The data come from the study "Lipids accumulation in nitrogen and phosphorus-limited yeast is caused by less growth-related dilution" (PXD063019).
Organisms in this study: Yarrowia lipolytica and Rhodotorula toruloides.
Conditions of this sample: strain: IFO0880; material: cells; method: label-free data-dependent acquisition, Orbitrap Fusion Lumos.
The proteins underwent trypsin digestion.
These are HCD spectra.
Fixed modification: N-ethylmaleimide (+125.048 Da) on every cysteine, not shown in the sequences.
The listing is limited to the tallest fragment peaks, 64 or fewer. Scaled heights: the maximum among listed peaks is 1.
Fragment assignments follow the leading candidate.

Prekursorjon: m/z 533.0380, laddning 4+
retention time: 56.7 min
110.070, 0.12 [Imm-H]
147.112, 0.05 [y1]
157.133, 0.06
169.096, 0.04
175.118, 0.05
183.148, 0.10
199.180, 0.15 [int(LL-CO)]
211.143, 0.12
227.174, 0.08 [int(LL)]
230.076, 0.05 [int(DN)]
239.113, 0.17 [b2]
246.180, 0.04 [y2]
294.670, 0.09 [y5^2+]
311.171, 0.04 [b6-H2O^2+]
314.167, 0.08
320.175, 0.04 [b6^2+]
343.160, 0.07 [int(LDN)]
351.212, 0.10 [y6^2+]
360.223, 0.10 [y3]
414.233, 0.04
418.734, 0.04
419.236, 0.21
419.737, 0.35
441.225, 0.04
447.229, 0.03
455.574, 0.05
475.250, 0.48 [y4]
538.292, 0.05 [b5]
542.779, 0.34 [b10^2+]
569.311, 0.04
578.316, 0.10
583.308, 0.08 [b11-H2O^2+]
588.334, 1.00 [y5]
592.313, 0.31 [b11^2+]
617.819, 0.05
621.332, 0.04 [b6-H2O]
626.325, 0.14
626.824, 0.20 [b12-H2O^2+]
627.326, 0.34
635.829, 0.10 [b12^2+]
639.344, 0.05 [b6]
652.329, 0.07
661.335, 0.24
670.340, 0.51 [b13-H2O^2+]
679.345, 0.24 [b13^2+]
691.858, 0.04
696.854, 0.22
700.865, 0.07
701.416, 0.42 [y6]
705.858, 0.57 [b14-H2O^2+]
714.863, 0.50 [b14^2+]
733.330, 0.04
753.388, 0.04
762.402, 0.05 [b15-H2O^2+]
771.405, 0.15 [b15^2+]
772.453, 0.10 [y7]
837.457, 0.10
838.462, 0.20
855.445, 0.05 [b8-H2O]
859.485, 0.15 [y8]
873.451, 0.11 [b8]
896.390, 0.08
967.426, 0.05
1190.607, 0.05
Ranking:
#1 HTVSLTPHPNVSSALLDNVK: 0.99
PTMs: none; Formula: C93H153N27O30; Intensity explained: 68%; Source protein: tRNA (guanine(26)-N(2))-dimethyltransferase (FGENESH: predicted gene_15.164, A0A0K3CQN6); Residues: 600-619; Order not shown by the fragments: H1-T2, V3-L5, P7-H8, P9-N10